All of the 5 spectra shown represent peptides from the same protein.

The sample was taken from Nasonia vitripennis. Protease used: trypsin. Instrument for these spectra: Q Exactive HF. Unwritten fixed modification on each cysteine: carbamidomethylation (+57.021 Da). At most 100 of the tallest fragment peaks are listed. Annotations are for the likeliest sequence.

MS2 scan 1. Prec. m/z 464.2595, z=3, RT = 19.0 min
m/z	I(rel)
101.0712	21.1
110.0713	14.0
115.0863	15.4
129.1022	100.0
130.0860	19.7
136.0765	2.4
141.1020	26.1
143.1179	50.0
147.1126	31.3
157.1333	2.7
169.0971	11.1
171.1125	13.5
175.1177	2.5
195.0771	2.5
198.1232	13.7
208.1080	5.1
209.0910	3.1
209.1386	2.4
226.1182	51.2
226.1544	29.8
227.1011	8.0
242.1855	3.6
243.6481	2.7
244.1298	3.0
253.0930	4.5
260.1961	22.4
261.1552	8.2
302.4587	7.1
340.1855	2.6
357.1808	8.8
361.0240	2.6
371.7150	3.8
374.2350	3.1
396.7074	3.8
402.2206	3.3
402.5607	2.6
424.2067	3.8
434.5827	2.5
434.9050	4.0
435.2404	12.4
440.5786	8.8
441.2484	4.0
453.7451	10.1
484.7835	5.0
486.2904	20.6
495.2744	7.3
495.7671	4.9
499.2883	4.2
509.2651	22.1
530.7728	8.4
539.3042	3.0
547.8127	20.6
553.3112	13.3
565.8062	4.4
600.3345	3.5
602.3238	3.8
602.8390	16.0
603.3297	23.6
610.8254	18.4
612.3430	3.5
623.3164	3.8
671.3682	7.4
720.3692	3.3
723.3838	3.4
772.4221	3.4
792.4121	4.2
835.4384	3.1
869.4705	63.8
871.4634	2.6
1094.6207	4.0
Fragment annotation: y1 +K at 147.1126, y2 +I at 260.1961, y4 +PE at 486.2904, y4²⁺ at 243.6481, y5 +N at 600.3345, y6 +A at 671.3682, y7 +T at 772.4221, y8 +P at 869.4705, y8²⁺ at 435.2404, y9²⁺ +K at 499.2883, y10 +P at 1094.6207, y10²⁺ at 547.8127, y12³⁺ +PQ at 440.5786, b2 +AP at 169.0971, y1-H2O at 129.1022, y1-NH3 at 130.0860, y2-H2O at 242.1855, y10-NH3²⁺ at 539.3042, y11-H2O²⁺ at 602.8390, y11-NH3²⁺ at 603.3297, b6-NH3 at 602.3238, a2 at 141.1020, int PEI at 340.1855, immonium Q at 101.0712
ID: APQPKPTANPEIK
Estimated probability: 99%

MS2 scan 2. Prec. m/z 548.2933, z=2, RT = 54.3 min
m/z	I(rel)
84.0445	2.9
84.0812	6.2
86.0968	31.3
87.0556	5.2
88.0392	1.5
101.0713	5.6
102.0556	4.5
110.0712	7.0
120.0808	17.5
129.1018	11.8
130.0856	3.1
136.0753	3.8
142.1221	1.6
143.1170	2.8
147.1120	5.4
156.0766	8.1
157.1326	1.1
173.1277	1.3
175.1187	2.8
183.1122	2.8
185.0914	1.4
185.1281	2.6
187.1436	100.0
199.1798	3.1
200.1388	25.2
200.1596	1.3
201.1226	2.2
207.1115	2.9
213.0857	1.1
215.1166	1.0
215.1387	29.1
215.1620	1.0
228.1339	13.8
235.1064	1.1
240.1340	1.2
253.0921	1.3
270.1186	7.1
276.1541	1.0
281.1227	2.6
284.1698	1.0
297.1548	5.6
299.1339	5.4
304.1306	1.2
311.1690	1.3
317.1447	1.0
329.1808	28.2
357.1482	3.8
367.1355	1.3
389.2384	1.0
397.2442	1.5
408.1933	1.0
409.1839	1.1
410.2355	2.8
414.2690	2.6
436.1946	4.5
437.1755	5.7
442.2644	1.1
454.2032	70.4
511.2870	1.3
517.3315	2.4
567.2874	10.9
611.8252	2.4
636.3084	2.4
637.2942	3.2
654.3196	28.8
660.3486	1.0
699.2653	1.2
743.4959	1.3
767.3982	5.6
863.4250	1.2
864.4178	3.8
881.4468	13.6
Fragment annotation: y1 +H at 156.0766, y2 +N at 270.1186, y3 +S at 357.1482, y4 +P at 454.2032, y5 +L at 567.2874, y6 +S at 654.3196, y7 +I at 767.3982, y8 +N at 881.4468, b2 +TI at 215.1387, b3 +N at 329.1808, b4 +I at 442.2644, y2-NH3 at 253.0921, y4-H2O at 436.1946, y4-NH3 at 437.1755, y6-H2O at 636.3084, y6-NH3 at 637.2942, y8-NH3 at 864.4178, b3-H2O at 311.1690, b5-H2O at 511.2870, a2 at 187.1436, a4 at 414.2690, int IS-CO at 173.1277, int IS-H2O at 183.1122, int PS at 185.0914, int IN-CO at 200.1388, int IS at 201.1226, int IN at 228.1339, int PSN-H2O at 281.1227, int PSN at 299.1339, immonium L/I at 86.0968, immonium N at 87.0556, immonium H at 110.0712
ID: TINISLPSNH
Estimated probability: 99%

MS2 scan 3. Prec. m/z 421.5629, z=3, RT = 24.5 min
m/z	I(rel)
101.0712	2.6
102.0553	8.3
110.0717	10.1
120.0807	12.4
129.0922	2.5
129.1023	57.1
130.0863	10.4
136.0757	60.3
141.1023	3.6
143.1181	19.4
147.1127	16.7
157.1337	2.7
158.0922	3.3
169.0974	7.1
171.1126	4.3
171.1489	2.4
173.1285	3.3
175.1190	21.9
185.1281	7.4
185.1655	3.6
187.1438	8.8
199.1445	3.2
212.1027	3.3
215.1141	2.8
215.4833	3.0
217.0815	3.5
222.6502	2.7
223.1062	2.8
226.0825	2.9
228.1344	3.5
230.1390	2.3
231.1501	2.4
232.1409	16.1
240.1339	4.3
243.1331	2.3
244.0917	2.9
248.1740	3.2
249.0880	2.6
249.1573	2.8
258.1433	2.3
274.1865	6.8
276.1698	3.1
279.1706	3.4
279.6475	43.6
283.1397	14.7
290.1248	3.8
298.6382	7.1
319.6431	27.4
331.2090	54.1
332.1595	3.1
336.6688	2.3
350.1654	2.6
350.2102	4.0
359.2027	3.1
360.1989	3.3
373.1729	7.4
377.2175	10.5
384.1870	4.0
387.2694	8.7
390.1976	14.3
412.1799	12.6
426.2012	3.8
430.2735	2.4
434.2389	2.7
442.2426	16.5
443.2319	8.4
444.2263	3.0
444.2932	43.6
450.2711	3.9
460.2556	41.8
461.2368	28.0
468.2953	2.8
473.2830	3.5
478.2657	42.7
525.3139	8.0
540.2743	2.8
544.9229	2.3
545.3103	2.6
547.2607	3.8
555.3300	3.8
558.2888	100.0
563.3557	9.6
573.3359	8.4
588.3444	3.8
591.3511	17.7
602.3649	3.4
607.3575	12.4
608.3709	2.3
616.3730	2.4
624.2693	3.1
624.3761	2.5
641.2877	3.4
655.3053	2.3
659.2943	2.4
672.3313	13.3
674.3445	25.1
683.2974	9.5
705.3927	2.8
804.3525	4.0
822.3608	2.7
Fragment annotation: y1 +K at 147.1127, y3 +NE at 390.1976, y4 +A at 461.2368, y5 +P at 558.2888, y5²⁺ at 279.6475, y6 +N at 672.3313, y6²⁺ at 336.6688, b2 +KF at 276.1698, b3 +T at 377.2175, b4 +T at 478.2657, b5 +I at 591.3511, b6 +N at 705.3927, y1-H2O at 129.1023, y1-NH3 at 130.0863, y2-H2O at 258.1433, y3-NH3 at 373.1729, y5-H2O at 540.2743, y6-NH3 at 655.3053, b4-H2O at 460.2556, b5-H2O at 573.3359, a2 at 248.1740, a4 at 450.2711, a5 at 563.3557, int NPA at 283.1397, int PANE at 412.1799, immonium E at 102.0553, immonium F at 120.0807
ID: KFTTINPANEK
Estimated probability: 99%
Another precursor seems to contribute: QKADESYIVGR (3+, m/z 422.55): y1 at 175.1190, y2 at 232.1409, y3 at 331.2090, y4 at 444.2932, y5 at 607.3575, b6 at 659.2943, b7 at 822.3608

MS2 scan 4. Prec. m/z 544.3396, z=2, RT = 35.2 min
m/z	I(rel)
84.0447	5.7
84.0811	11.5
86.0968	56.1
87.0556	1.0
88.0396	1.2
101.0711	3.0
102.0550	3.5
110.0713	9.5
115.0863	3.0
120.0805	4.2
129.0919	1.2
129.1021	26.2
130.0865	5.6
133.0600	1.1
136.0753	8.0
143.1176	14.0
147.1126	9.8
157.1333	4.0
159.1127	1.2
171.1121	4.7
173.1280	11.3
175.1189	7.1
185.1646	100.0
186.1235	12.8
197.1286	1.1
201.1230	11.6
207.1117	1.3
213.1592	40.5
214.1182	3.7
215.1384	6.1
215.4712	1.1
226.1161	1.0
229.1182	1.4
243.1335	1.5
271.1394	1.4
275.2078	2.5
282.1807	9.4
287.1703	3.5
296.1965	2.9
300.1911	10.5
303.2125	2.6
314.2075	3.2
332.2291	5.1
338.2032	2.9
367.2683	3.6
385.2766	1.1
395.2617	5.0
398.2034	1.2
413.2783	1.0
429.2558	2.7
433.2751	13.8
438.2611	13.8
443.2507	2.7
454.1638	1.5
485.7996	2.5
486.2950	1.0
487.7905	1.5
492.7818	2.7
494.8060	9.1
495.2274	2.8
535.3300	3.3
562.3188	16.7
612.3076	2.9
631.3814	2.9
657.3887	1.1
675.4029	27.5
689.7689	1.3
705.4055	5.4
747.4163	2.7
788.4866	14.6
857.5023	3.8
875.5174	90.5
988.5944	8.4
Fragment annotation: y1 +K at 147.1126, y2 +K at 275.2078, y3 +G at 332.2291, y4 +T at 433.2751, y5 +E at 562.3188, y6 +I at 675.4029, y6²⁺ at 338.2032, y7 +L at 788.4866, y8 +S at 875.5174, y8²⁺ at 438.2611, y9 +L at 988.5944, y9²⁺ at 494.8060, b2 +VL at 213.1592, b3 +S at 300.1911, b4 +L at 413.2783, y1-H2O at 129.1021, y1-NH3 at 130.0865, y6-H2O at 657.3887, y8-H2O at 857.5023, y8-H2O²⁺ at 429.2558, y9-H2O²⁺ at 485.7996, y9-NH3²⁺ at 486.2950, b3-H2O at 282.1807, b4-H2O at 395.2617, a2 at 185.1646, precursor-H2O²⁺ at 535.3300, int LS-CO at 173.1280, int GK at 186.1235, int LS at 201.1230, int IE-CO at 215.1384, int IE at 243.1335, int TGK at 287.1703, int LSL-H2O at 296.1965, int LSL at 314.2075, int SLIE at 443.2507, immonium E-H2O at 84.0447, immonium K-NH3 at 84.0811, immonium L/I at 86.0968, immonium E at 102.0550
ID: VLSLIETGKK
Estimated probability: 99%

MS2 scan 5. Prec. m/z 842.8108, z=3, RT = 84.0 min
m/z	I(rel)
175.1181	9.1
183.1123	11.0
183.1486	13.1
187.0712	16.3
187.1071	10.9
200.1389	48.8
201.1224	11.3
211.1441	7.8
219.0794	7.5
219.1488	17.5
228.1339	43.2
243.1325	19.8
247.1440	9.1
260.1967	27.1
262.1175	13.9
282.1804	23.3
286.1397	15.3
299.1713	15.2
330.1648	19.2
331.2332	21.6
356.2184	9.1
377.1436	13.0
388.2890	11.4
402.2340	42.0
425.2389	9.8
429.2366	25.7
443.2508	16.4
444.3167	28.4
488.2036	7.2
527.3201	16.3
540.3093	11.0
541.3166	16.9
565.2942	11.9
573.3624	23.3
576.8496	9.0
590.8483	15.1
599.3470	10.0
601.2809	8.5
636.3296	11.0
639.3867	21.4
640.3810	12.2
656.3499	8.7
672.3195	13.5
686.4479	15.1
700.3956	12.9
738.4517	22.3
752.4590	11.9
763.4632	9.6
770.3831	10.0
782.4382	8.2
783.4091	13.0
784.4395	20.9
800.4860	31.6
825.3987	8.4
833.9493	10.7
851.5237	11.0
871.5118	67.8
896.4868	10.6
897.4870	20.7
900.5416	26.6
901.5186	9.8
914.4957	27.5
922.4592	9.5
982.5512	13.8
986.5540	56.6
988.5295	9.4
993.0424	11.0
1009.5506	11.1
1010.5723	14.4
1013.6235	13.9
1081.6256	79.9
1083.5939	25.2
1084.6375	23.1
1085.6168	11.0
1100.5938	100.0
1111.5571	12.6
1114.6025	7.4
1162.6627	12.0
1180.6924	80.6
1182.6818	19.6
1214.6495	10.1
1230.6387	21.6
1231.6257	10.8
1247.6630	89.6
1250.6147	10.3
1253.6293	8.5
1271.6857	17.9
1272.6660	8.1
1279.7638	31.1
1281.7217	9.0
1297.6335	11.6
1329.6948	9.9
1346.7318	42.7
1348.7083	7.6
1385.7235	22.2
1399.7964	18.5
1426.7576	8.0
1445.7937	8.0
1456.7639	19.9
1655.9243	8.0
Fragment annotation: y2 +LK at 260.1967, y3 +A at 331.2332, y4 +L at 444.3167, y5 +E at 573.3624, y6 +L at 686.4479, y7 +N at 800.4860, y8 +A at 871.5118, y9 +D at 986.5540, y10 +N at 1100.5938, y11 +F at 1247.6630, y12 +V at 1346.7318, y13 +V at 1445.7937, y19²⁺ at 993.0424, b2 +VS at 187.1071, b4 +LE at 429.2366, b6 +LG at 599.3470, b7 +G at 656.3499, b11 at 1081.6256, b11²⁺ at 541.3166, b12 +V at 1180.6924, b12²⁺ at 590.8483, b13 +V at 1279.7638, b13²⁺ at 640.3810, b16 +FND at 1655.9243, y11-NH3 at 1230.6387, y12-NH3 at 1329.6948, b3-H2O at 282.1804, b12-H2O at 1162.6627, int SL-H2O at 183.1123, int PL-CO at 183.1486, int NL-CO at 200.1389, int SL at 201.1224, int PL at 211.1441, int VF-CO at 219.1488, int NL at 228.1339, int LE at 243.1325, int VF at 247.1440, int FN at 262.1175, int ANL at 299.1713, int SLE at 330.1648, int LEL at 356.2184, int FND at 377.1436, int SLEL at 443.2508
ID: VSLELGGKSPLVVFNDANLELALK
Estimated probability: 99%
Another precursor seems to contribute: DAVSDLAIHFLDKIK (2+, m/z 842.97): b2 at 187.0712, b3 at 286.1397, y3 at 388.2890, b6 at 601.2809, b7 at 672.3195, b9 at 922.4592, b12 at 1297.6335, y12 at 1399.7964

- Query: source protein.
  Aldehyde dehydrogenase domain-containing protein (100119724, A0A7M7QAD0).

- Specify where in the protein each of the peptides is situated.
  APQPKPTANPEIK (2-14), KFTTINPANEK (32-42), VSLELGGKSPLVVFNDANLELALK (260-283), VLSLIETGKK (348-357), TINISLPSNH (485-494).

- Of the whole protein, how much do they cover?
  14% coverage, from 68 of 494 residues.